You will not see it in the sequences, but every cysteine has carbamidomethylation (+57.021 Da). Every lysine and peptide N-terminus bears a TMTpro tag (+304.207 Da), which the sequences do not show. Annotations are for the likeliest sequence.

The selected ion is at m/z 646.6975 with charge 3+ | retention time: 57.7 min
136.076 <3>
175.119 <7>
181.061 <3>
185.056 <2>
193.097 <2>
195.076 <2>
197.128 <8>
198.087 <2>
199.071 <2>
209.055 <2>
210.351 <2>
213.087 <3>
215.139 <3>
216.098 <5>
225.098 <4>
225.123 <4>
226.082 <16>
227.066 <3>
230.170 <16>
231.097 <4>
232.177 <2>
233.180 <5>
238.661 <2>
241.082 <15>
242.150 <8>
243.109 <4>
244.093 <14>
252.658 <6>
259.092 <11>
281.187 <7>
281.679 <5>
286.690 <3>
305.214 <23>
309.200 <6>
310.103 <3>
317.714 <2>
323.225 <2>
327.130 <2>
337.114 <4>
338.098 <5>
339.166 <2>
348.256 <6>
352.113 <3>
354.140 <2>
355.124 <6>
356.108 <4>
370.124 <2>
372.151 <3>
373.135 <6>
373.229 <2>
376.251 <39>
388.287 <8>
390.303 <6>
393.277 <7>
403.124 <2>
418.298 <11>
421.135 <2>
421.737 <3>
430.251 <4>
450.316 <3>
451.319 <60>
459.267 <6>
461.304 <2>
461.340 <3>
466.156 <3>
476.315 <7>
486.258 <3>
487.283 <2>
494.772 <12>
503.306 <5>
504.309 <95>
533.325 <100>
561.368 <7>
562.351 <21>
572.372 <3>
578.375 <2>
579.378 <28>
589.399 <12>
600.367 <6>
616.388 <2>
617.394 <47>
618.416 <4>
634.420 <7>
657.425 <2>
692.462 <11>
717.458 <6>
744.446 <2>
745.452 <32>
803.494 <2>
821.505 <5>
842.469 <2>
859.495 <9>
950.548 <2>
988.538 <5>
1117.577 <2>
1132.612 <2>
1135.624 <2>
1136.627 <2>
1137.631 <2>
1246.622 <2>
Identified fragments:
y1: 451.32
y2: 579.38
y3: 692.46
y4: 821.51
y5: 950.55
b1: 376.25
b2: 504.31
b3: 617.39
b4: 745.45
b5: 859.50
b6: 988.54
b7: 1117.58
b8: 1246.62
y2-H2O: 561.37
y2-NH3: 562.35
y2-NH3 2+: 281.68
y4-H2O: 803.49
b2-NH3: 487.28
b3-NH3: 600.37
b5-NH3: 842.47
a1: 348.26
a2: 476.32
a3: 589.40
a4: 717.46
NE-CO internal: 216.10
NE-H2O internal: 226.08
EE-CO internal: 231.10
EE-H2O internal: 241.08
QL internal: 242.15
QN internal: 243.11
NE internal: 244.09
EE internal: 259.09
QNE-H2O internal: 354.14
NEE-H2O internal: 355.12
QNE internal: 372.15
NEE internal: 373.14
intact tag: 305.21
Sequences that fit:
#1 AQLQNEEELQK	99%
Monoisotopic mass: 1937.0715 Da; Mass error: -0.4 ppm; Matched intensity: 61%; Bond coverage: 10 of 10; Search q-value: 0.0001; Precursor neutral mass: 1937.071 Da; Order not shown by the fragments: none

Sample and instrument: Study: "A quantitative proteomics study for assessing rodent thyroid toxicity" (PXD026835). Sampled organism(s): Rattus norvegicus. Experimental condition: strain: Wistar (RjHan:WI), male; material: liver; fraction: 2. The proteins had been digested by trypsin. Spectra from Q Exactive HF, fragmentation method HCD.